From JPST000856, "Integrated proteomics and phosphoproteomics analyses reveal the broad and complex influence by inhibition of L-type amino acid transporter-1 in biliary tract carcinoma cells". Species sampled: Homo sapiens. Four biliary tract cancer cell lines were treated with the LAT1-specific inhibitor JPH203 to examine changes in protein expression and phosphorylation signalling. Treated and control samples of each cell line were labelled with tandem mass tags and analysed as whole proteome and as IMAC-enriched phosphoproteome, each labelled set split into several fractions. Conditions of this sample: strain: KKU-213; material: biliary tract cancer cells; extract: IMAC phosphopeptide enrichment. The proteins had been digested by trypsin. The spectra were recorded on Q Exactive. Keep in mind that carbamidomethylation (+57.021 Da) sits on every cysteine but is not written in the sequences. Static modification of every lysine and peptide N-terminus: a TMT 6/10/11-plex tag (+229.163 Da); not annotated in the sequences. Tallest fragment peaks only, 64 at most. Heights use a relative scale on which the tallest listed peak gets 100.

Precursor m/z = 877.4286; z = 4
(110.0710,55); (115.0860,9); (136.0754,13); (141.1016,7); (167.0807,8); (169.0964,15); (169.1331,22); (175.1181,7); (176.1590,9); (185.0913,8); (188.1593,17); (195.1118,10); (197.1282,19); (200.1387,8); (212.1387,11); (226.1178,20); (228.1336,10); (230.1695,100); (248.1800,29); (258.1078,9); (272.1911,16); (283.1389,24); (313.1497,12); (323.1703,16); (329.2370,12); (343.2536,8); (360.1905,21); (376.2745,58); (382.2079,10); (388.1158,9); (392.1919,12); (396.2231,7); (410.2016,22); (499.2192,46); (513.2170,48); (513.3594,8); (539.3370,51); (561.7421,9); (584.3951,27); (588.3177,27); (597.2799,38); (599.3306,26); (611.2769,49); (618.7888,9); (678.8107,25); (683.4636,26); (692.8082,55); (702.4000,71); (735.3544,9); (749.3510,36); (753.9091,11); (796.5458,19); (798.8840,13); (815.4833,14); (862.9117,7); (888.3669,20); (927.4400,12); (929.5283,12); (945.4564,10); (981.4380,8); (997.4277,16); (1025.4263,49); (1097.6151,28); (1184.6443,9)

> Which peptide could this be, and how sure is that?
VSGDY(+79.97)GHPVYIVQEM(+15.99)PPQSPANIYYK [high]

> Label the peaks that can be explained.
y1: 376.2745
y2: 539.3370
y3: 702.4000
y4: 815.4833
y5: 929.5283
y7: 1097.6151
y8: 1184.6443
y11++: 753.9091
b1: 329.2370
b4: 588.3177
b6: 888.3669
b7: 1025.4263
b7++: 513.2170
b8++: 561.7421
b9++: 611.2769
b10++: 692.8082
b11++: 749.3510
b12++: 798.8840
b13++: 862.9117
b14++: 927.4400
a7: 997.4277
int. PA-CO: 141.1016
int. SP-H2O: 167.0807
int. PA: 169.0964
int. PV-CO: 169.1331
int. SP: 185.0913
int. PP: 195.1118
int. PV: 197.1282
int. VQ-CO: 200.1387
int. PQ: 226.1178
int. VQ: 228.1336
int. QE: 258.1078
int. PAN: 283.1389
int. PQS: 313.1497
int. PPQ: 323.1703
int. PVY: 360.1905
int. PANI: 396.2231
int. PPQS: 410.2016
imm. H: 110.0710
imm. Y: 136.0754
intact tag: 230.1695

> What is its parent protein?
Ephrin-B1 (EFNB1, P98172), residues 320 to 345 (shared; other genes: 1).

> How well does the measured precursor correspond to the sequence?
Since the calculated m/z is 877.4331, the error works out to -5.2 ppm.

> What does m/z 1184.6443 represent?
For m/z 1184.6443, the assignment is y8: the last 8 residues (SPANIYYK), charge 1+.

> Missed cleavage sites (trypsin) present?
Zero missed sites.